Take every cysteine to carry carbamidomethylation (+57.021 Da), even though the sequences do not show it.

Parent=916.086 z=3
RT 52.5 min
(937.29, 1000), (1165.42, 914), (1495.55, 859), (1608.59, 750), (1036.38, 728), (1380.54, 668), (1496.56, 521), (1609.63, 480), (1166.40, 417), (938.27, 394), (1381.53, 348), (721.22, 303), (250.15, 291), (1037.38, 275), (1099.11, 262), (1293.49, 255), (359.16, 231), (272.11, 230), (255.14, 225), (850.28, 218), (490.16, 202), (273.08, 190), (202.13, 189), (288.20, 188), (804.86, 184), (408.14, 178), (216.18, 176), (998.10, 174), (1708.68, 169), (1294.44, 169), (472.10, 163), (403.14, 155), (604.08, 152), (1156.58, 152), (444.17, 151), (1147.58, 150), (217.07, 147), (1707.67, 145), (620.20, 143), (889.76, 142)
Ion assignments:
272.11 → y2
359.16 → y3
408.14 → a4
620.20 → y5
721.22 → y6
804.86 → y14^2
850.28 → y7
889.76 → y16^2
937.29 → y8
938.27 → y8+i
998.10 → y18^2
1036.38 → y9
1037.38 → y9+i
1099.11 → y20^2
1165.42 → y10
1166.40 → y10+i
1293.49 → y11
1380.54 → y12
1381.53 → y12+i
1495.55 → y13
1496.56 → y13+i
1608.59 → y14
1609.63 → y14+i
1707.67 → y15
1708.68 → y15+i
Sequence: ASNYNSDTDAVIDSKEVSETNFSPR
ID confidence: 0.99
Other possibilities: none in contention
PTMs: none; Molecular formula: C114H176N32O47; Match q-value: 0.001; From protein: Plasmodium RESA N-terminal domain-containing protein (PBANKA_1229000, A0A509AMG6); Protein positions: 966-990; Observed mass: 2745.236 Da

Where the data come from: The analysed material came from Plasmodium berghei ANKA. Experimental condition: strain: ANKA; material: purified gametocytes; extract: co-immunoprecipitation, on-bead trypsin digest. Enzyme: trypsin. Tandem mass spectra were obtained on Orbitrap Fusion Lumos. Low-resolution MS/MS; allow 0.5 m/z on fragment masses.